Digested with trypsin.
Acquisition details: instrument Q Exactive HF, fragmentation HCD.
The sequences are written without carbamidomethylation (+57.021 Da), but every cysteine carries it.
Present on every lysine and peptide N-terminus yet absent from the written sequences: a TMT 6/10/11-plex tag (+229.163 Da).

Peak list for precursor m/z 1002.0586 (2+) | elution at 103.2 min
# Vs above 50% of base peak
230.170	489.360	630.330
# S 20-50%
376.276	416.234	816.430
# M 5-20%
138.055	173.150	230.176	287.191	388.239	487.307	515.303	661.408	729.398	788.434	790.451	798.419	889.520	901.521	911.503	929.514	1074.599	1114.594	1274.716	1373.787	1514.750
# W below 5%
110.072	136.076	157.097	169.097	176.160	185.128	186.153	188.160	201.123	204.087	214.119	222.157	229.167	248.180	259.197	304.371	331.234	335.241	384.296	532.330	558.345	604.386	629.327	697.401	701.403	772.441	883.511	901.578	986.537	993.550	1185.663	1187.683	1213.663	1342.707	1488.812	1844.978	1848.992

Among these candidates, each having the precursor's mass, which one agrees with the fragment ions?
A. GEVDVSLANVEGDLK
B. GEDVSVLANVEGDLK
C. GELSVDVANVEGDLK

It is A, GEVDVSLANVEGDLK.

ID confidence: high, 99%
Interpreted peaks: y1 (376.276) | y2 (489.360) | y3 (604.386) | y4 (661.408) | y5 (790.451) | y6 (889.520) | y8 (1074.599) | y9 (1187.683) | y10 (1274.716) | y11 (1373.787) | y12 (1488.812) | b1 (287.191) | b2 (416.234) | b3 (515.303) | b4 (630.330) | b5 (729.398) | b6 (816.430) | b7 (929.514) | b9 (1114.594) | b10 (1213.663) | b11 (1342.707) | b13 (1514.750) | y5-H2O (772.441) | y7-NH3 (986.537) | b6-H2O (798.419) | b7-H2O (911.503) | a1 (259.197) | a2 (388.239) | a3 (487.307) | a5 (701.403) | a6 (788.434) | a7 (901.521) | a10 (1185.663) | prec-NH3 2+ (993.550) | int(LA) (185.128) | int(SL) (201.123) | int(NV) (214.119) | cleaved tag (230.170)